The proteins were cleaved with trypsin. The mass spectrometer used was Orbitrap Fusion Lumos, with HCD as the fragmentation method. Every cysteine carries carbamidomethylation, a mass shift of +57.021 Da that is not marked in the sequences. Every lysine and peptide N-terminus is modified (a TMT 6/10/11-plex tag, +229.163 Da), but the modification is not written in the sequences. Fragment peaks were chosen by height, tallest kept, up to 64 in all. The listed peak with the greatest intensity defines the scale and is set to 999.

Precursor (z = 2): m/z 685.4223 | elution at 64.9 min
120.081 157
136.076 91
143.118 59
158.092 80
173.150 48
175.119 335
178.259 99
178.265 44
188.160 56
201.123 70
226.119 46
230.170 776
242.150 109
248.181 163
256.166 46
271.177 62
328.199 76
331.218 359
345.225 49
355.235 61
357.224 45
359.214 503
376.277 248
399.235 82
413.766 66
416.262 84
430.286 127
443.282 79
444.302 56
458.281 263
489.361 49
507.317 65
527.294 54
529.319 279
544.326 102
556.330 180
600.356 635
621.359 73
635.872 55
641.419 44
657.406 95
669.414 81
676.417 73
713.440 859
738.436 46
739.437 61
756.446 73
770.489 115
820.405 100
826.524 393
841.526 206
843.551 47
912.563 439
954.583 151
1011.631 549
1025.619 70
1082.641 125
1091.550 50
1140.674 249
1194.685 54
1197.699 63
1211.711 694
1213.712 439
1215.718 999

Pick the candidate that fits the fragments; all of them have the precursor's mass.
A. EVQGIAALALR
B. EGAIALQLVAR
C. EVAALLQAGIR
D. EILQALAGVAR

C
b and y ions with a match: 7 for A, 7 for B, 18 for C and 7 for D.

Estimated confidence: very high
Interpreted peaks: y1-NH3 158.092; y1 175.119; intact tag 230.170; LQ internal 242.150; AAL internal 256.166; y2-NH3 271.177; y3-NH3 328.199; a1 331.218; y3 345.225; LLQ internal 355.235; b1 359.214; y4-NH3 399.235; y4 416.262; a2 430.286; b2 458.281; y5-NH3 527.294; b3 529.319; y5 544.326; b4 600.356; y6 657.406; p-H2O++ 676.417; b5 713.440; y7 770.489; b6 826.524; y8 841.526; y9 912.563; b7 954.583; y10 1011.631; b8 1025.619; b9 1082.641